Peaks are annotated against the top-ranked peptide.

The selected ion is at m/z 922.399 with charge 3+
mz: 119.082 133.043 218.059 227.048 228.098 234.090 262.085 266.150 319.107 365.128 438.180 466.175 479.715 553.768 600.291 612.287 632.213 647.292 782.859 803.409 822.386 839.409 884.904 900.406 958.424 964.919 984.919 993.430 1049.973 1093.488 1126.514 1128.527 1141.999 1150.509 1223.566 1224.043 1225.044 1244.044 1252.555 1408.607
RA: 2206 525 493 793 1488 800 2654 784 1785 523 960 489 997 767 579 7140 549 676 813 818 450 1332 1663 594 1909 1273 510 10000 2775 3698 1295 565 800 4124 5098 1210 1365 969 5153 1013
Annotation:
647.292 → y6
993.430 → y9 +SC[Carbamidomethyl]V
1408.607 → y13
782.859 → y14^2 +R
884.904 → y16^2 +GF
964.919 → y17^2 +C[Carbamidomethyl]
1049.973 → y19^2 +IG
1093.488 → y20^2 +S
1150.509 → y21^2 +N
1224.043 → y22^2 +F
1252.555 → y23^2 +G
262.085 → b2 +TC[Carbamidomethyl]
319.107 → b3 +G
466.175 → b4 +F
984.919 → y18-NH3^2
1141.999 → y21-NH3^2
1244.044 → y23-NH3^2
234.090 → a2
438.180 → a4
218.059 → C[Carbamidomethyl]G internal
365.128 → C[Carbamidomethyl]GF internal
133.043 → imm. C(cam)
Leading candidate: TC[Carbamidomethyl]GFNSIGC[Carbamidomethyl]GFRPGNFSC[Carbamidomethyl]VSAC[Carbamidomethyl]GPR
Assignment confidence: 0.90
Calculated mass: 2764.1727 Da
From protein: Keratin, type II cuticular Hb3 (KRT83, P78385)
Position in protein: 2-26
Species: Homo sapiens
Order not shown by the fragments: T1-C2, I7-G8, G10-F11, P13-F16, S17-V19, S20-R25

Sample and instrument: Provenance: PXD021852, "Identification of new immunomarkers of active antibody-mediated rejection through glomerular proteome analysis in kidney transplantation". The sample originates from Homo sapiens. Recorded for this sample: material: laser-microdissected glomeruli from FFPE kidney allograft biopsy. Protease for the digest: trypsin. The experiment used Orbitrap Fusion Lumos as its mass spectrometer.